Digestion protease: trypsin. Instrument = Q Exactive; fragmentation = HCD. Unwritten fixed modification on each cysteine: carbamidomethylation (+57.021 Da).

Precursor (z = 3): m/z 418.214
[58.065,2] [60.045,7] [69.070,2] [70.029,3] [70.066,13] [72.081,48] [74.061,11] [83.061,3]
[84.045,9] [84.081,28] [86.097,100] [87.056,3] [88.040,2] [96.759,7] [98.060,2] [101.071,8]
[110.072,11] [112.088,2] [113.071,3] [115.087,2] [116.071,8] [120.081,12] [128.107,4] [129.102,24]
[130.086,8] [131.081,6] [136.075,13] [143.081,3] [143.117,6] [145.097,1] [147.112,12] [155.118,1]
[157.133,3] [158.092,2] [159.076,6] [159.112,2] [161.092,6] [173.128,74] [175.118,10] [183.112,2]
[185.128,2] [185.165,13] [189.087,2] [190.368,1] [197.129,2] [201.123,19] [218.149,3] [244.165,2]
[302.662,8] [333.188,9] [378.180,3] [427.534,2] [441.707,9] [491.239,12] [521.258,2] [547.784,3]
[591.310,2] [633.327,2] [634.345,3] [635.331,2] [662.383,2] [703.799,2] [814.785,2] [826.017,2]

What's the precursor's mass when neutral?
Applying (m/z − 1.00728) × 3 yields 1251.620 Da.

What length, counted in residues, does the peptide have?
A total of 11 residues.

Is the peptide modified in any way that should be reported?
No, nothing to report.

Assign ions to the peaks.
| m/z | ion |
|---|---|
| 60.045 | S immonium |
| 72.081 | V immonium |
| 74.061 | T immonium |
| 86.097 | L/I immonium |
| 88.040 | D immonium |
| 112.088 | R-NH3 immonium |
| 131.081 | a2 |
| 136.075 | Y immonium |
| 158.092 | y1-NH3 |
| 159.076 | b2 |
| 175.118 | y1 |
| 244.165 | a3 |
| 302.662 | y5++ |
| 333.188 | y3 |
| 441.707 | y7++ |
| 491.239 | y8++ |
| 547.784 | y9++ |

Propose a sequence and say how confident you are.
ASIVYDRDTGR (confident)

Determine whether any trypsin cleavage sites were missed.
The missed-cleavage count is 1, with no cut after R7.

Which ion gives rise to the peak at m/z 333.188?
At m/z 333.188 the ion is y3, which denotes the last 3 residues (TGR), charge 1+.

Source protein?
RRM domain-containing protein (TRIADDRAFT_61208, B3SAC0, Trichoplax adhaerens), residues 39 to 49.